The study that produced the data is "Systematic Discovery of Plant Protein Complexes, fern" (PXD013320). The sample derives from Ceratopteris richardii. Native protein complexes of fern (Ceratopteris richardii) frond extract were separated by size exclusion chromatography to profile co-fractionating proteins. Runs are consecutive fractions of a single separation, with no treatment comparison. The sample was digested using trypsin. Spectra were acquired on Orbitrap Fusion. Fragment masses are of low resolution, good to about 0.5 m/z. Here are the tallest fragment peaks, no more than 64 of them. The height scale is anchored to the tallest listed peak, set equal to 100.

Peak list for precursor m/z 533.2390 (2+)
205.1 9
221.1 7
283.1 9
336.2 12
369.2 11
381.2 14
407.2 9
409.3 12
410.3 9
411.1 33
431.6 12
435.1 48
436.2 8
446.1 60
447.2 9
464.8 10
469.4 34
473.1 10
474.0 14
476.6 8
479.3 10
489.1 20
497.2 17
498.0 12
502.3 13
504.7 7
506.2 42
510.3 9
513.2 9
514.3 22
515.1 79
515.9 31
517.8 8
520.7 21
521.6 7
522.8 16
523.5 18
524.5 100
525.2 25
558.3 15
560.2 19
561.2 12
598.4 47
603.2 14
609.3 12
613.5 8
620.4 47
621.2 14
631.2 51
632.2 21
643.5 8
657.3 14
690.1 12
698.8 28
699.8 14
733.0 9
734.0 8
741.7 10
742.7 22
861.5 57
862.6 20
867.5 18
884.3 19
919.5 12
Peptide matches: {"GMFVANYTY": "99%"}
PTMs: none
Formula: C50H68N10O14S
Calculated mass: 1064.4637 Da
Mass error: -0.3 ppm
Share of listed intensity explained: 36%
Bonds covered: 6 of 8
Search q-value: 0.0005
Stretches of unproven order: G1-F3
Annotation: 283.1 y2 | 336.2 b3 | 435.1 b4 | 436.2 b4 iso1 | 446.1 y3 | 447.2 y3 iso1 | 506.2 b5 | 524.5 parent-H2O++ | 560.2 y4 | 603.2 b6-NH3 | 620.4 b6 | 621.2 b6 iso1 | 631.2 y5 | 632.2 y5 iso1 | 884.3 b8